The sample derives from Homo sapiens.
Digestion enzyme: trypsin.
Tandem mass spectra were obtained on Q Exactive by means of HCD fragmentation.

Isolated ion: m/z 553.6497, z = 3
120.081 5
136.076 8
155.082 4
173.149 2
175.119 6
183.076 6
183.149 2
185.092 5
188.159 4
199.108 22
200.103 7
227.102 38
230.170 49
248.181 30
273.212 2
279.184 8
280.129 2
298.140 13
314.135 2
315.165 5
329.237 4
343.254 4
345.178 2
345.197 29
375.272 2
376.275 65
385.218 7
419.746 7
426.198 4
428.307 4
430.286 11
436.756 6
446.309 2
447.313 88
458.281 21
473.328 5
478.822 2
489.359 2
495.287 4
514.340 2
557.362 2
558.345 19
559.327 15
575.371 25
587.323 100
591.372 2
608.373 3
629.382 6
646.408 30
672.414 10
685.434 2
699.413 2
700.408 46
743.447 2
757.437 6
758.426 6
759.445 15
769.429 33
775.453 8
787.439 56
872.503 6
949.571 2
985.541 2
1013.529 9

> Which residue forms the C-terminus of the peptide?
K, that is, lysine.

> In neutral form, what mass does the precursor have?
The value is 1657.927 Da, the product of (m/z − 1.00728) and 3.

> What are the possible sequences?
(tmt)-DIELSPEAQAK(tmt)
Reliability: almost certain, 99%

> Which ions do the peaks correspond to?
376.275 is y1, 447.313 is y2, 575.371 is y3, 646.408 is y4, 775.453 is y5, 872.503 is y6, 436.756 is y6++, 345.197 is b1, 458.281 is b2, 587.323 is b3, 700.408 is b4, 787.439 is b5, 1013.529 is b7, 557.362 is y3-H2O, 558.345 is y3-NH3, 629.382 is y4-NH3, 757.437 is y5-H2O, 758.426 is y5-NH3, 769.429 is b5-H2O, 430.286 is a2, 559.327 is a3, 672.414 is a4, 759.445 is a5, 985.541 is a7, 185.092 is SP internal, 199.108 is PE-CO internal, 200.103 is AQ internal, 227.102 is PE internal, 280.129 is PEA-H2O internal, 298.140 is PEA internal, 314.135 is SPE internal, 426.198 is PEAQ internal, 230.170 is intact tag

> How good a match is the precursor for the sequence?
m/z calculated: 553.6504. Resulting error: -1.2 ppm.

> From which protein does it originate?
Monofunctional C1-tetrahydrofolate synthase, mitochondrial (MTHFD1L, Q6UB35), residues 881 to 891.

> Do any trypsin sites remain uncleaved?
None were missed.

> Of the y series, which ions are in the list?
y1, y2, y3, y4, y5 and y6.